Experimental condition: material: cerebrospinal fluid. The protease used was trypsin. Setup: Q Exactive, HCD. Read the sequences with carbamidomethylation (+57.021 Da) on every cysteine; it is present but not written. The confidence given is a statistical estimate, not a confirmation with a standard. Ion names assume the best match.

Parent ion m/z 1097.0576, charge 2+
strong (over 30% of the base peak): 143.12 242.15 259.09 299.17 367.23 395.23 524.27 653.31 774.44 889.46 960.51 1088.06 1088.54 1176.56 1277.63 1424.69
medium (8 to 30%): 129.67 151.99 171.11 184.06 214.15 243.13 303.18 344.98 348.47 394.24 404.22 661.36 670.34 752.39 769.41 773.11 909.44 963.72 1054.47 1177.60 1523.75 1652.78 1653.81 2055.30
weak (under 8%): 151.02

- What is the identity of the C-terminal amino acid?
  The residue is arginine (R).

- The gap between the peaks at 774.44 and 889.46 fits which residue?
  The gap comes to 115.02. The residue that fits is aspartate (D), residue mass 115.03.

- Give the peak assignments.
  int(LG-CO) 143.12; int(LG) 171.11; a_2+ 214.15; b_2+ 242.15; int(IE) 243.13; int(EE) 259.09; b_3+ 299.17; y_3+ 303.18; b_4-H2O+ 394.24; b_4-NH3+ 395.23; y_4+ 404.22; b_5-NH3+ 524.27; b_6-NH3+ 653.31; y_7+ 661.36; b_6+ 670.34; b_7-NH3+ 752.39; b_7+ 769.41; y_8+ 774.44; y_9+ 889.46; y_10+ 960.51; precursor-H2O++ 1088.06; precursor-NH3++ 1088.54; y_12+ 1176.56; y_13+ 1277.63; y_14+ 1424.69; y_15+ 1523.75; y_16+ 1652.78

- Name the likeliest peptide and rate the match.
  QLGIEEVFTSEADLSGITGAR
Confidence: 99%
Could also be: none found